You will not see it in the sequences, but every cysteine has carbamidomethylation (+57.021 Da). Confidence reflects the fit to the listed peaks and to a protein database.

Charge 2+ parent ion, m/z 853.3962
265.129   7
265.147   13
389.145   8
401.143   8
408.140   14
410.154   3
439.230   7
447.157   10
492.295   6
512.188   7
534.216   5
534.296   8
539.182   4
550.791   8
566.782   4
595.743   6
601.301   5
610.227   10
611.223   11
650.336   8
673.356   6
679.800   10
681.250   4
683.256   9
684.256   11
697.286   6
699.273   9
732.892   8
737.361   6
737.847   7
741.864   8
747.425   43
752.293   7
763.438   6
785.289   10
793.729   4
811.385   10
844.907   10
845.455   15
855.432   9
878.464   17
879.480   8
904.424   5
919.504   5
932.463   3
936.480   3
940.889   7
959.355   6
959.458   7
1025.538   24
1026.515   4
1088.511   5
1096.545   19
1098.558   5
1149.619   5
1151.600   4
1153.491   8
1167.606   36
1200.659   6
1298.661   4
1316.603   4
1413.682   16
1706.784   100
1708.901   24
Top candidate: YEDMAAFMK(+86.04)SAVEK
Certainty: favoured, 75%
Could also be: YEDMAAFMKSAVEK(+86.04) (outside chance, 10%)
Same sequence; the site is what is uncertain.
Protein match: 14-3-3 protein sigma (Sfn, O70456) | Position in protein: 19-32
Fragment ions (best match): 747.425 -> y6 | 878.464 -> y7 | 1025.538 -> y8 | 1167.606 -> y10 | 1298.661 -> y11 | 1413.682 -> y12 | 408.140 -> b3 | 539.182 -> b4 | 610.227 -> b5 | 681.250 -> b6 | 959.355 -> b8 | 1149.619 -> y10-H2O | 447.157 -> internal EDMA

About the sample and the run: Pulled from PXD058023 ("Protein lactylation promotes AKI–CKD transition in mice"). Species sampled: Mus musculus. Conditions of this sample: material: kidney. Enzyme used for proteolysis: trypsin. Source instrument: timsTOF Pro. Fragment peaks have been charge-reduced to 1+ wherever their charge could be determined.